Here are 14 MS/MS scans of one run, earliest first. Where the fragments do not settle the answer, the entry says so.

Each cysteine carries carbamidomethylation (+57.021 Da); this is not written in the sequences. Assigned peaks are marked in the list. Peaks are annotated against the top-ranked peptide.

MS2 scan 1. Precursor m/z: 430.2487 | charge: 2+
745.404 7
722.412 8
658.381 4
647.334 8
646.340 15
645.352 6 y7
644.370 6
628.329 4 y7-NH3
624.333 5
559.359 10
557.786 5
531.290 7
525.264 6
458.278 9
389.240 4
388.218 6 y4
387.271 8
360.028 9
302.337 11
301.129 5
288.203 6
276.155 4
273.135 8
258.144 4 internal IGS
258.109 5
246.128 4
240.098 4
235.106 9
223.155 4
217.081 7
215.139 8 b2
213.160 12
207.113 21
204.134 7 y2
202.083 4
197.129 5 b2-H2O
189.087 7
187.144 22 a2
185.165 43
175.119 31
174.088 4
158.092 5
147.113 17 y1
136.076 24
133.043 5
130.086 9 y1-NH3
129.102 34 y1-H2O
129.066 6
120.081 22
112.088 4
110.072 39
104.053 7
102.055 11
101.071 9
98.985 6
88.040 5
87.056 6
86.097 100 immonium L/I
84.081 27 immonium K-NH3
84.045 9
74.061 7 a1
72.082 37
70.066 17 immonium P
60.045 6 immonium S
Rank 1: TIGSIPSGK
Match confidence: 0.45
Alternatives: LVEQLEK via the M+1 peak (0.20); TLLAEQGK (0.10)
Precursor neutral mass: 858.483 Da

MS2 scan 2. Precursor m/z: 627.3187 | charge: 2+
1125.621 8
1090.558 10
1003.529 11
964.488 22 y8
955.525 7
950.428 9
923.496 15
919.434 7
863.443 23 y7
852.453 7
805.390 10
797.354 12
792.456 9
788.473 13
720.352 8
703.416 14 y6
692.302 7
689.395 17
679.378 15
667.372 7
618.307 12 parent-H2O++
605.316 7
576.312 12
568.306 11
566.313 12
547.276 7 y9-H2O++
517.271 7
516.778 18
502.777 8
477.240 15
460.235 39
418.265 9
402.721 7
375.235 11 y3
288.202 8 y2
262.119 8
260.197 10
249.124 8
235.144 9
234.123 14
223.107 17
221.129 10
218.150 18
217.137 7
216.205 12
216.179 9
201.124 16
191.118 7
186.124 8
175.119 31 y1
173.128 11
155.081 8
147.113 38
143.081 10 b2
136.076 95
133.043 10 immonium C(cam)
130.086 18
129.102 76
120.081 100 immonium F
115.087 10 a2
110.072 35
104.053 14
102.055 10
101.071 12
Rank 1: AAFTCTNISLR
Match confidence: 0.95
Molecular formula: C53H88N16O17S
Precursor error: -0.4 ppm
Share of listed intensity explained: 25%
Precursor neutral mass: 1252.623 Da
Residues whose order the peaks leave open: T6-I8
Likely also present: KGLYLGYGAIAK (2+, m/z 627.37): y1 147.113, b2 186.124, y2 218.150, y7 679.378, y8 792.456, b9 923.496, y9 955.525

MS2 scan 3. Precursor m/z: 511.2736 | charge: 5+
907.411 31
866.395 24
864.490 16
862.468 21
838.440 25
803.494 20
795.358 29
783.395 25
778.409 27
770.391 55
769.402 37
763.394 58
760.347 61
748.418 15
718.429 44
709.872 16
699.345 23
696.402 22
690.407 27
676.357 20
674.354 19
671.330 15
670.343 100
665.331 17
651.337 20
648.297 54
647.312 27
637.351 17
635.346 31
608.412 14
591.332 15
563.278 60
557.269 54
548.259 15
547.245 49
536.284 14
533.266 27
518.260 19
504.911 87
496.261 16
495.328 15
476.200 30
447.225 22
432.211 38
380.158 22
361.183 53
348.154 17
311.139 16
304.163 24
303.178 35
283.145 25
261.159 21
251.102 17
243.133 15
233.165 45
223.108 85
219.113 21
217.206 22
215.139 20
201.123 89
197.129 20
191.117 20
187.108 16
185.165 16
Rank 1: unassigned
Precursor neutral mass: 2551.332 Da

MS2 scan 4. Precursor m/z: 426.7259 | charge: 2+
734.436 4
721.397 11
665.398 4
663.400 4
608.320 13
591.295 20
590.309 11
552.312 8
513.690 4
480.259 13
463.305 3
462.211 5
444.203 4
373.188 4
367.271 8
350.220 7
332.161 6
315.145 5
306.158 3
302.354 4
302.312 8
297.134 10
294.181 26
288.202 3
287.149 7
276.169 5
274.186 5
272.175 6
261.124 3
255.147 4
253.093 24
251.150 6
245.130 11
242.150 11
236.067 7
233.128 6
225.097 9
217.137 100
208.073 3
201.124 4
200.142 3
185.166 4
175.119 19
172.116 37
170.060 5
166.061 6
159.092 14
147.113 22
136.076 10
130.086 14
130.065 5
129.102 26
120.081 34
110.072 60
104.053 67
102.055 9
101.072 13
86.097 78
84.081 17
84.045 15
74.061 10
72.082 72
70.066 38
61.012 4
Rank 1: none found
Precursor neutral mass: 851.437 Da

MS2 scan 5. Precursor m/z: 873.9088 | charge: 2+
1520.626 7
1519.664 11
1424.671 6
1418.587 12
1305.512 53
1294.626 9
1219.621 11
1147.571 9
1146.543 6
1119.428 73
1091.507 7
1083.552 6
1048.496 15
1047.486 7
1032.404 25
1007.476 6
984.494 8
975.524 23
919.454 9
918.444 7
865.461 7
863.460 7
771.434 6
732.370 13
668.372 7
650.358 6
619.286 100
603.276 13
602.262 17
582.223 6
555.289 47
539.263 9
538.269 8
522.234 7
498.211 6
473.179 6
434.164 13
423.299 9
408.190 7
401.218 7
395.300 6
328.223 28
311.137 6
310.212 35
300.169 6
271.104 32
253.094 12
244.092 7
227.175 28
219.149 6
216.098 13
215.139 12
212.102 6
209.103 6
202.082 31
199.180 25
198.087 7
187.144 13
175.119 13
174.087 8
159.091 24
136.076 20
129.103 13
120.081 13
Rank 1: no reliable match
Precursor neutral mass: 1745.803 Da
A peptide near this m/z would explain some peaks: NSSYFVEWIPNNM[Oxidation]K (2+, m/z 872.90): b2 202.082, y3 408.190, y4 522.234, y5 619.286, y6 732.370, y7 918.444, y8 1047.486

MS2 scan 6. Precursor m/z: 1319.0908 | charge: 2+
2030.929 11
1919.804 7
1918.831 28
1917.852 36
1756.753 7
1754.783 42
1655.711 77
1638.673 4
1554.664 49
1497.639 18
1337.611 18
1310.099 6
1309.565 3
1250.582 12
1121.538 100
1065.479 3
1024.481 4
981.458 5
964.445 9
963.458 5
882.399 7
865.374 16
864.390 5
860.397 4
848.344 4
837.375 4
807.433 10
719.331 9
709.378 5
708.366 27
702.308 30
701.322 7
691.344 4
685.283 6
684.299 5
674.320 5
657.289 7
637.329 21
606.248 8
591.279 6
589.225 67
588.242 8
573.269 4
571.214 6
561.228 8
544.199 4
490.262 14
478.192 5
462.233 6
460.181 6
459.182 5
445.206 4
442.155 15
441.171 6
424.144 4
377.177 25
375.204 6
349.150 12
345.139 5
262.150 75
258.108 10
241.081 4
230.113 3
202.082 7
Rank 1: unassigned
Precursor neutral mass: 2636.167 Da
A peptide near this m/z would explain some peaks: QESNFLYVTGCSEPGCVAFIDSR (2+, m/z 1318.59): b2 258.108, y2 262.150, b3 345.139, y3 377.177, b4 459.182, y4 490.262, b5 606.248, y5 637.329, y6 708.366, b6 719.331, y7 807.433, b7 882.399, y9 1024.481, y10 1121.538, y11 1250.582, y12 1337.611, y13 1497.639, y14 1554.664, y15 1655.711, y16 1754.783, y17 1917.852, y18 2030.929

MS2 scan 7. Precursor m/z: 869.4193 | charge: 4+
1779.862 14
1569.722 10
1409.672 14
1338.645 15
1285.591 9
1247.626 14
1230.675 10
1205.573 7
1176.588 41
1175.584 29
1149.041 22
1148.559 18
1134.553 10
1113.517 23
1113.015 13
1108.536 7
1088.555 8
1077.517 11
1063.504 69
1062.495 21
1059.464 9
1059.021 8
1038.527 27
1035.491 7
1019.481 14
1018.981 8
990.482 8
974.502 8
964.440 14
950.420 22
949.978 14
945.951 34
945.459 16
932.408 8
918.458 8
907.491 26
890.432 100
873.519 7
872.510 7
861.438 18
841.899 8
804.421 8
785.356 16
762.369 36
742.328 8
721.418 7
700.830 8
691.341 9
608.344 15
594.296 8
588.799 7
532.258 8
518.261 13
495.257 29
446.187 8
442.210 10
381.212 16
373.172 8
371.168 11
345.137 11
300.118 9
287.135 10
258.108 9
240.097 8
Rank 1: none found
Precursor neutral mass: 3473.648 Da

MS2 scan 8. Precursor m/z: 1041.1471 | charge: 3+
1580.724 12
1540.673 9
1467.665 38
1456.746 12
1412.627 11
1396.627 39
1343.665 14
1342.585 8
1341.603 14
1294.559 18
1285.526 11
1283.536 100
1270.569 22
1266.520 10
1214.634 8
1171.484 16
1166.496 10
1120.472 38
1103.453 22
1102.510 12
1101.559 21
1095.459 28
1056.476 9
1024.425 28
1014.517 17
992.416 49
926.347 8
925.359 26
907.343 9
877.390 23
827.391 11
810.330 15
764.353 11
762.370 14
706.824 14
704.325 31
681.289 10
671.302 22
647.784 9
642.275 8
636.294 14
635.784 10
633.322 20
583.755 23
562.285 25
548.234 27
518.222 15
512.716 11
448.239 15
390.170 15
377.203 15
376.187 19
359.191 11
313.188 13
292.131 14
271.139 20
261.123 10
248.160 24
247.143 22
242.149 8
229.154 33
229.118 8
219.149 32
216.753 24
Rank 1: unassigned
Precursor neutral mass: 3120.419 Da
A peptide near this m/z would explain some peaks: FVPYEQYEDVAAQLAIYQDDEANAETK (3+, m/z 1040.82): b2 247.143, y2 248.160, y3 377.203, y4 448.239, y5 562.285, y6 633.322, y8 877.390, y9 992.416, y10 1120.472, b10 1270.569, y11 1283.536, b11 1341.603, y12 1396.627, y13 1467.665

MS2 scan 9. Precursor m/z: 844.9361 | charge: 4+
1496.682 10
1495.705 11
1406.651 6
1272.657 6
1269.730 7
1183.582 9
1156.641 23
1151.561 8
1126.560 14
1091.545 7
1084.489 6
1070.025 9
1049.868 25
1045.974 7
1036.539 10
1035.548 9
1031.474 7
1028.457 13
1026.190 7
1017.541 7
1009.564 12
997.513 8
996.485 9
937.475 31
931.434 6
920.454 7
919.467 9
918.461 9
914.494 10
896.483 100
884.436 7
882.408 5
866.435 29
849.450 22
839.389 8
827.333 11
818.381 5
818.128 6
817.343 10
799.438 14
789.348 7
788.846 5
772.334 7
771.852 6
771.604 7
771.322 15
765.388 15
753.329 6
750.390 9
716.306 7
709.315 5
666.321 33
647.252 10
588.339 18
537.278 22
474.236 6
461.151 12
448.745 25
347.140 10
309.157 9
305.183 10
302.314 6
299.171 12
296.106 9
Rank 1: not identified
Precursor neutral mass: 3375.715 Da

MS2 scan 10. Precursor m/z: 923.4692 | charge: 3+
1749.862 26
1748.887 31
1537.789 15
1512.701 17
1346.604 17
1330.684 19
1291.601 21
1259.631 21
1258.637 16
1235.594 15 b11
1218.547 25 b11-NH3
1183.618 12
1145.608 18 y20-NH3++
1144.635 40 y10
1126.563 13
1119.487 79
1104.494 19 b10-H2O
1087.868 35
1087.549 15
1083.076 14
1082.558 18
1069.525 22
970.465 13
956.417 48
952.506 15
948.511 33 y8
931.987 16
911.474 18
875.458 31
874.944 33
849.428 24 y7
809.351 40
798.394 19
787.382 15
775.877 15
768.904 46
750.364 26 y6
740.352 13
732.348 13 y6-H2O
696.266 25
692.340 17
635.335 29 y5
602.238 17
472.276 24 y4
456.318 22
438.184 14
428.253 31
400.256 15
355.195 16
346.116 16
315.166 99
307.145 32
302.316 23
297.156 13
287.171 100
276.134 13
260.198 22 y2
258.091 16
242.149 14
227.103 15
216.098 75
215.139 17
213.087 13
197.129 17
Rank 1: DSMKPLDSFTLFQNPVVVDYPDLK
Match confidence: 0.90
Molecular formula: C127H194N28O39S
Precursor error: +2.9 ppm
Share of listed intensity explained: 18%
From protein: Putative bromodomain motif protein (QR46_4547, A0A132NN26)
Precursor neutral mass: 2767.386 Da
Residues whose order the peaks leave open: D1-L11, F12-N14, P15-V16, P21-D22, L23-K24

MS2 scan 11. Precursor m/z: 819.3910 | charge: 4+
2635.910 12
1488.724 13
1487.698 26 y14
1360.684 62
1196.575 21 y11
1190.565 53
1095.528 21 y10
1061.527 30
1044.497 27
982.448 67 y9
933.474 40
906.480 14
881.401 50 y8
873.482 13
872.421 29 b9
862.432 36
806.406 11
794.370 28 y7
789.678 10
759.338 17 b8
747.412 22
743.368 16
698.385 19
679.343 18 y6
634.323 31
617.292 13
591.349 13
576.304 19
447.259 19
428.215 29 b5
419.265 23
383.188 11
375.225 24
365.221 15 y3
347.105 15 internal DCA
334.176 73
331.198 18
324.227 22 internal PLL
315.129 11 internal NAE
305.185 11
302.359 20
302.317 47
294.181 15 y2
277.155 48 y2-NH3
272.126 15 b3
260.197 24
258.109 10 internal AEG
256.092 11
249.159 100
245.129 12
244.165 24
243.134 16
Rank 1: AAEGVAMELVDCAFPLLSGFTLTSDNAEAFK
Match confidence: 0.90
Molecular formula: C145H224N34O48S2
Precursor error: -6.9 ppm
Share of listed intensity explained: 34%
Precursor neutral mass: 3273.535 Da
Residues whose order the peaks leave open: A1-E3, G4-V5, A6-E8, V10-L17, S18-F20, N26-E28, F30-K31
Likely also present: YLGLEQADICVDIK (2+, m/z 818.92): y2 260.197, b3 334.176, y3 375.225, b4 447.259, b5 576.304, y5 634.323, y6 747.412, y7 862.432, y8 933.474, y9 1061.527, y12 1360.684

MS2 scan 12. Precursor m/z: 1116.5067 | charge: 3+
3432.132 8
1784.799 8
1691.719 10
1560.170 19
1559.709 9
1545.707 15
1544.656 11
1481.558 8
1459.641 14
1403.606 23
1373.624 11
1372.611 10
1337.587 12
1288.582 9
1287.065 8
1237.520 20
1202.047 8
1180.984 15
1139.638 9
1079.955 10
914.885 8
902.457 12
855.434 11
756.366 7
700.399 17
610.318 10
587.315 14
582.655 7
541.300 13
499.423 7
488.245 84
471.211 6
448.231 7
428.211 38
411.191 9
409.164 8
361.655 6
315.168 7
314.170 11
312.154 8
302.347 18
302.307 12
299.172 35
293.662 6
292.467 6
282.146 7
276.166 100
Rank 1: no peptide assigned
Precursor neutral mass: 3346.498 Da

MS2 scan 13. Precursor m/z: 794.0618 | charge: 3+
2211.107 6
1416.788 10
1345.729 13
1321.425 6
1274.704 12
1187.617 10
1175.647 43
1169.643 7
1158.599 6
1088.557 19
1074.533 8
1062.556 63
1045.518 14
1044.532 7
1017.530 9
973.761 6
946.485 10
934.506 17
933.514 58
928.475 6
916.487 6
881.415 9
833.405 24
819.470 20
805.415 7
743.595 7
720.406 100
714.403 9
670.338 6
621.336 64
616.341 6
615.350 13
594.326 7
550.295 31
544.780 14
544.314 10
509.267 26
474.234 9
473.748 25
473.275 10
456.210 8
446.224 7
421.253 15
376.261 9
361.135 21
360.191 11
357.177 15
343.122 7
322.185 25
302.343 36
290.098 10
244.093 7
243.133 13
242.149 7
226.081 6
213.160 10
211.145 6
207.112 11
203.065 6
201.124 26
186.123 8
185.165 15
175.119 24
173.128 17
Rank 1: unidentified
Precursor neutral mass: 2379.164 Da

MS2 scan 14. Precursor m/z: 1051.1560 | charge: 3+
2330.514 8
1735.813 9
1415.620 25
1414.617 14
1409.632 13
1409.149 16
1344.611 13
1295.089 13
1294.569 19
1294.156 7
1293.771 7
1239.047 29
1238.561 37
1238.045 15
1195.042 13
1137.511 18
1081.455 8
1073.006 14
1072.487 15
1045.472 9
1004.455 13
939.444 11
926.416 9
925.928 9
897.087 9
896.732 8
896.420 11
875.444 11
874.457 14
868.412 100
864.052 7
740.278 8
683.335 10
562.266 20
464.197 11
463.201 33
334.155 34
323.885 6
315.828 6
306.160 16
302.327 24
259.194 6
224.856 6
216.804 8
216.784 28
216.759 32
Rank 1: none found
Precursor neutral mass: 3150.446 Da

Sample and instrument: Species sampled: Giardia duodenalis assemblage B. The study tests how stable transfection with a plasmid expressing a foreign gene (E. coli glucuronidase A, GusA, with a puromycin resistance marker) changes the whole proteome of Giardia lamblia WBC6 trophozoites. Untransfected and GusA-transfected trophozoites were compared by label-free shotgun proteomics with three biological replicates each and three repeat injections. Conditions of this sample: strain: WBC6; material: trophozoites; genotype: wild type (untransfected); medium: modified TYI-S-33. Proteolysis: trypsin. Instrument = Q Exactive HF; fragmentation = HCD.